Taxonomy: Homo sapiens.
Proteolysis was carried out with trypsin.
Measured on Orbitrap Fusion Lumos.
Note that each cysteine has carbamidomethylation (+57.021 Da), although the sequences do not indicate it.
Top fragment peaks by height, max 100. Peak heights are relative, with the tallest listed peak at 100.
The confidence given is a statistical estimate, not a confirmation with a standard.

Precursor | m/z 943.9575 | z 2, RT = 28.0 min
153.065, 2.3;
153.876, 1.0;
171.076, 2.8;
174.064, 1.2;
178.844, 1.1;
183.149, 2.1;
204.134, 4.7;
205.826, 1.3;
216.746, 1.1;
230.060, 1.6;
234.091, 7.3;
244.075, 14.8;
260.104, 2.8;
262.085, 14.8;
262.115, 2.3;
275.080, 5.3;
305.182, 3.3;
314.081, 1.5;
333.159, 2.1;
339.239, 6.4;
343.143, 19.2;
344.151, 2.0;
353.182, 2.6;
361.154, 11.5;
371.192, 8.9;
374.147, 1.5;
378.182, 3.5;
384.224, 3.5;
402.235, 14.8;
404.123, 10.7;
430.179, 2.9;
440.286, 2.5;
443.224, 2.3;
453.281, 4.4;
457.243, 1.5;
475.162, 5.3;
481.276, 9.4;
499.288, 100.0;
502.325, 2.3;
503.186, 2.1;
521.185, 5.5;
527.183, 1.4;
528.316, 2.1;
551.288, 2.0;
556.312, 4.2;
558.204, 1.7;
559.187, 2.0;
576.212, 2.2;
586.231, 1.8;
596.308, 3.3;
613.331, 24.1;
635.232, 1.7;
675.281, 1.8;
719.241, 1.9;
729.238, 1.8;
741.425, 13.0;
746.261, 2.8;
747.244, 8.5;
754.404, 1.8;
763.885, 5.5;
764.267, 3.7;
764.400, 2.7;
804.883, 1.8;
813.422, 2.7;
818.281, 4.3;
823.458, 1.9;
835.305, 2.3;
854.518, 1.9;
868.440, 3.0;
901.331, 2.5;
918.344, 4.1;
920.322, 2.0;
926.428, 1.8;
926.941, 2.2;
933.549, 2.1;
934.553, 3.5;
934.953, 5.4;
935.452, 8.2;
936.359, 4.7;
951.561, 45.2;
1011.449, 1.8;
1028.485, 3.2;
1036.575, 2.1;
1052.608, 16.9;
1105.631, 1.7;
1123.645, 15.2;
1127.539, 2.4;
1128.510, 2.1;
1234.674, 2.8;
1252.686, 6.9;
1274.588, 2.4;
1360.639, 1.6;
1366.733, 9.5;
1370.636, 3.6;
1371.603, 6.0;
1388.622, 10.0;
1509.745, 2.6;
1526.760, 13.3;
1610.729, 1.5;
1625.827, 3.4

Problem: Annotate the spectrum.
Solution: y5 at 499.288 | y9 at 951.561 | y6 at 613.331 | b3-H2O at 343.143 | y10 at 1052.608 | y11 at 1123.645 | b2 at 262.085 | y4 at 402.235 | b2-H2O at 244.075 | y14 at 1526.760 | y7 at 741.425 | b3 at 361.154 | int. CNE at 404.123 | b12 at 1388.622 | y13 at 1366.733 | y5-H2O at 481.276 | b6-NH3 at 747.244 | parent-NH3 2+ at 935.452 | a2 at 234.091 | y12 at 1252.686 | int. PIK at 339.239 | b12-NH3 at 1371.603 | b4 at 521.185 | y14 2+ at 763.885 | parent-H2O 2+ at 934.953 | int. CN at 275.080 | int. CNEA at 475.162 | b8 at 936.359 | y2 at 204.134 | int. PIKN at 453.281 | b7-NH3 at 818.281 | b8-H2O at 918.344 | b6 at 764.267 | y4-H2O at 384.224 | y15 at 1625.827 | y6-NH3 at 596.308 | y3 at 305.182 | y12-H2O at 1234.674 | int. VC at 260.104 | b6-H2O at 746.261 | y15 2+ at 813.422 | y14-NH3 at 1509.745 | int. PPTG at 353.182 | int. TPIK at 440.286 | b11 at 1274.588 | b7 at 835.305 | y9-H2O at 933.549 | a3 at 333.159 | y11-H2O at 1105.631 | b5 at 635.232 | a12 at 1360.639 | int. VCN at 374.147

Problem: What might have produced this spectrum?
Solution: CTVCNEATPIKNPPTGK [0.99]

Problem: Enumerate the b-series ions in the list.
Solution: b2, b3, b4, b5, b6, b7, b8, b11 and b12.

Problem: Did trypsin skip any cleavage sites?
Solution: The chain stayed uncut after K11, which makes 1.

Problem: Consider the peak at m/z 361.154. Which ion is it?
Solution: At m/z 361.154 the ion is b3, which denotes the first 3 residues (CTV), charge 1+.

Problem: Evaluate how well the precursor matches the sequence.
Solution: Taking 943.9586 as the calculated m/z, the error equals -1.2 ppm.